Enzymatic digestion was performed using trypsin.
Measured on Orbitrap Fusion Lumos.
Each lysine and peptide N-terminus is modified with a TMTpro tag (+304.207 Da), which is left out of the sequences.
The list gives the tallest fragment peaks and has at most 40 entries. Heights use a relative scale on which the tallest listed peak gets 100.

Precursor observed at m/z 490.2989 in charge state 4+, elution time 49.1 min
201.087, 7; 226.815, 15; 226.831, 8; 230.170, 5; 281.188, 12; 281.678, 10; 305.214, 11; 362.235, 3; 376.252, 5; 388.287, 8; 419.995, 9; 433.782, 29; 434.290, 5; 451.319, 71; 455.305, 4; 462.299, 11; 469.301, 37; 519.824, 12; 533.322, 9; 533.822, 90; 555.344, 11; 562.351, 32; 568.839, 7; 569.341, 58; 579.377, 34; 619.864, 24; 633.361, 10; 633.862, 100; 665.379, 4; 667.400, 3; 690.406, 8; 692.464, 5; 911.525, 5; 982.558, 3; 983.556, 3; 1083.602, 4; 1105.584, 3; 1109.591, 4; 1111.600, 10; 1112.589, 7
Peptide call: EKAEAELQK
Probability: 99%
Runners-up: nothing close
PTMs: only the fixed ones
Monoisotopic mass: 1957.1666 Da
Precursor error: -0.0 ppm
Matched intensity: 71%
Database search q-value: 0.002
Neutral mass: 1957.166 Da
Order taken from the database: E1-K2
Peak labels: 201.087 (internal AE) | 281.678 (y2-NH3++) | 305.214 (tag ion) | 433.782 (b2++) | 434.290 (y1-NH3) | 451.319 (y1) | 469.301 (b3++) | 533.822 (b4++) | 562.351 (y2-NH3) | 569.341 (b5++) | 579.377 (y2) | 633.862 (b6++) | 690.406 (b7++) | 692.464 (y3)